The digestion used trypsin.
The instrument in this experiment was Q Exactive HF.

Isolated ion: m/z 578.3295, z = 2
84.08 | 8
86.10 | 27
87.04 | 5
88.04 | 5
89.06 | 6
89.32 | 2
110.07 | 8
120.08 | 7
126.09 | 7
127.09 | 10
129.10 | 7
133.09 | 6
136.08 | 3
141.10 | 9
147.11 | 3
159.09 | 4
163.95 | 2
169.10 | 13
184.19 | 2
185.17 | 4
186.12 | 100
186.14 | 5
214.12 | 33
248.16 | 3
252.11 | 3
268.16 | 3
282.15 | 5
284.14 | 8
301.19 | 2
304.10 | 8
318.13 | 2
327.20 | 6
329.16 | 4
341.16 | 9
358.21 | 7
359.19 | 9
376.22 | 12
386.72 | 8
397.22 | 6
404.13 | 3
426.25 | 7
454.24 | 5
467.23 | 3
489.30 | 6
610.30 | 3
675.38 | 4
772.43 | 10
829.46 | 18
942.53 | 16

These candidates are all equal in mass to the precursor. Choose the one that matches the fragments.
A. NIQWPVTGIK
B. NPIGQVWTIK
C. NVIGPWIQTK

Choice C, NVIGPWIQTK. For the b and y ions, the match counts are 1 for A, 1 for B and 11 for C.

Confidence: 99%
Peak identities: 84.08: imm. K-17, 86.10: imm. L/I, 129.10: y1-18, 147.11: y1, 159.09: imm. W, 186.12: a2, 214.12: b2, 248.16: y2, 268.16: internal-IGP, 327.20: b3, 341.16: internal-GPW, 358.21: y3-18, 359.19: y3-17, 376.22: y3, 386.72: y6^2, 397.22: internal-PWI, 454.24: internal-IGPW, 489.30: y4, 675.38: y5, 772.43: y6, 829.46: y7, 942.53: y8